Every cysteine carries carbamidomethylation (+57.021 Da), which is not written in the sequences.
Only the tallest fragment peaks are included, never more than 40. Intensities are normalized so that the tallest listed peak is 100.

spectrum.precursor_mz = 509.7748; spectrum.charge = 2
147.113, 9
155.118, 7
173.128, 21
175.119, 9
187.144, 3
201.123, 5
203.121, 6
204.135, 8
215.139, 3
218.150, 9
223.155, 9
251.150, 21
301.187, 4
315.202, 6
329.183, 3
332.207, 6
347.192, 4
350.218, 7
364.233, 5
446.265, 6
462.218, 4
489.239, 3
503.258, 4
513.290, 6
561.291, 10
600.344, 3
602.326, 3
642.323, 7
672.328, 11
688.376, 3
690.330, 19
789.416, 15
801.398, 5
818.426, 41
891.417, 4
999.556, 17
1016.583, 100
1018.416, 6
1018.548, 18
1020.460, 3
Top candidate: SIKEVDEAK (almost certain, 99%)
Modified residues: none
Explained intensity: 30%
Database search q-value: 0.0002
Protein: Calpastatin (CAST, P20810)
Species: Homo sapiens
Peaks accounted for:
147.113, 9 "y1"
155.118, 7 "?"
173.128, 21 "a2"
175.119, 9 "?"
187.144, 3 "?"
201.123, 5 "b2"
203.121, 6 "?"
204.135, 8 "?"
215.139, 3 "?"
218.150, 9 "y2"
223.155, 9 "?"
251.150, 21 "?"
301.187, 4 "?"
315.202, 6 "?"
329.183, 3 "y3-H2O"
332.207, 6 "?"
347.192, 4 "y3"
350.218, 7 "?"
364.233, 5 "?"
446.265, 6 "?"
462.218, 4 "y4"
489.239, 3 "?"
503.258, 4 "?"
513.290, 6 "?"
561.291, 10 "y5"
600.344, 3 "?"
602.326, 3 "?"
642.323, 7 "?"
672.328, 11 "?"
688.376, 3 "?"
690.330, 19 "y6"
789.416, 15 "?"
801.398, 5 "b7"
818.426, 41 "y7"
891.417, 4 "?"
999.556, 17 "?"
1016.583, 100 "?"
1018.416, 6 "?"
1018.548, 18 "?"
1020.460, 3 "?"

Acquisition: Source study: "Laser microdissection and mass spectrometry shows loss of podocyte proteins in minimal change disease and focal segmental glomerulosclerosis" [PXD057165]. The sample analysed here came from Homo sapiens. FFPE kidney sections on PEN slides, deparaffinized; glomeruli laser-microdissected; proteins extracted by heating at 98°C in Tris/zwittergent, reduced with TCEP, alkylated with iodoacetamide, digested with trypsin/LysC; label-free LC-MS/MS on Q Exactive. Proteins were digested with trypsin. Run on Q Exactive.